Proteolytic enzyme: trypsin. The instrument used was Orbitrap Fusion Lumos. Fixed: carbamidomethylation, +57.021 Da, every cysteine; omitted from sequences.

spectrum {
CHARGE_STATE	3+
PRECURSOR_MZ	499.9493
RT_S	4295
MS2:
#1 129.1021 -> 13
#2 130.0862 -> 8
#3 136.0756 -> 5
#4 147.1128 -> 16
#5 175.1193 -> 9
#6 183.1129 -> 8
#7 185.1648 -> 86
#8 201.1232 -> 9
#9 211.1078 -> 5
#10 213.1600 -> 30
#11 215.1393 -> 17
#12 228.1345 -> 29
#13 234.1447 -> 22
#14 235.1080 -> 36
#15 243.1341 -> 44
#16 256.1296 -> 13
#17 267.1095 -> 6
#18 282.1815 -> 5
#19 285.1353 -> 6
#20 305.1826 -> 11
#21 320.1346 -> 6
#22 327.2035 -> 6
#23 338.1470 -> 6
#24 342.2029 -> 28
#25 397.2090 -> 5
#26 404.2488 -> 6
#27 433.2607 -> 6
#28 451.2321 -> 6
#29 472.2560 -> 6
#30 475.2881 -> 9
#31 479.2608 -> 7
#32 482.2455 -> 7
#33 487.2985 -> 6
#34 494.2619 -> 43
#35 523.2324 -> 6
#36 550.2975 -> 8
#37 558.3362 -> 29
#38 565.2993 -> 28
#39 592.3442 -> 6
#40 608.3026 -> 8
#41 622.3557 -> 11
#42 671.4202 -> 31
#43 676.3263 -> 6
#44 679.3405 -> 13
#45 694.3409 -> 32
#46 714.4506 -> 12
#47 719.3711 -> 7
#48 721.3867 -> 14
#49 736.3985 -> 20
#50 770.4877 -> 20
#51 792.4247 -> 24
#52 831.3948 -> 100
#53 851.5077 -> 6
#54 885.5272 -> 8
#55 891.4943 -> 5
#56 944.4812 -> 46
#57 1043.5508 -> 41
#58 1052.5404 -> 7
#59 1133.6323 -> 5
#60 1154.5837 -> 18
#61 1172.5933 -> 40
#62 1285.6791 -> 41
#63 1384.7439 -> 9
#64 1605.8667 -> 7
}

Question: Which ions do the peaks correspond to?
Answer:
mz,ion
129.1021,y1-H2O
130.0862,y1-NH3
136.0756,immonium Y
147.1128,y1
185.1648,a2
213.1600,b2
215.1393,int IE-CO
234.1447,y2
243.1341,int IE
267.1095,int HE
320.1346,int HEA-H2O
338.1470,int HEA
342.2029,int VIE
397.2090,y3
451.2321,int LHEA
479.2608,int EVLH
494.2619,y4
565.2993,y5
676.3263,y6-H2O
694.3409,y6
831.3948,y7
944.4812,y8
1043.5508,y9
1154.5837,y10-H2O
1172.5933,y10
1285.6791,y11
1384.7439,y12

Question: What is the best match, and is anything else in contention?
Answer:
1. LVIEVLHEAPYSK (firm, 99%)
Likely co-fragmented peptide: LNVLANVVR/2 at m/z 499.31, with y1 175.1193, b2 228.1345, b3 327.2035, y4 487.2985, y5 558.3362, y6 671.4202, y7 770.4877